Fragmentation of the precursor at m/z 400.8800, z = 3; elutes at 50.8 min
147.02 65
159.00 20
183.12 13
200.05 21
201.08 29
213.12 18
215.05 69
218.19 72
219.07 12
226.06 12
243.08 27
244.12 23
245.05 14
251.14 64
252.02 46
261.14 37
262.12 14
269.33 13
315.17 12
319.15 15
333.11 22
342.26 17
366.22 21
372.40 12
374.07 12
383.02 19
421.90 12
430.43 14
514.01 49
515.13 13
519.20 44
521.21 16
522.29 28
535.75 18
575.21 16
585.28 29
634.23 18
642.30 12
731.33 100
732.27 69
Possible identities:
1) LEVKPDWDAK (confidence 99%)
Modifications: none
Elemental formula: C55H85N13O17
Error: -0.4 ppm
Bond coverage: 8 of 9
Taxon: Filifactor alocis
Observed mass: 1199.618 Da
Order not shown by the fragments: L1-E2
Interpreted peaks:
  147.02 y1
  159.00 imm(W)
  200.05 y2-H2O
  201.08 y2-NH3
  215.05 a2
  218.19 y2
  243.08 b2
  333.11 y3
  366.22 y6^2
  430.43 y7^2
  519.20 y4
  634.23 y5
  731.33 y6

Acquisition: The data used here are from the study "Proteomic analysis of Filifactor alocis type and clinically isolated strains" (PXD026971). Organism(s): Filifactor alocis. Recorded for this sample: material: cells; medium: fastidious anaerobe agar; time: 3 days; extract: tryptic digest (PreOmics iST). Protease: trypsin. Peptides were fragmented with HCD and the spectra were recorded on Orbitrap Fusion. Fragment masses are of low resolution, good to about 0.5 m/z.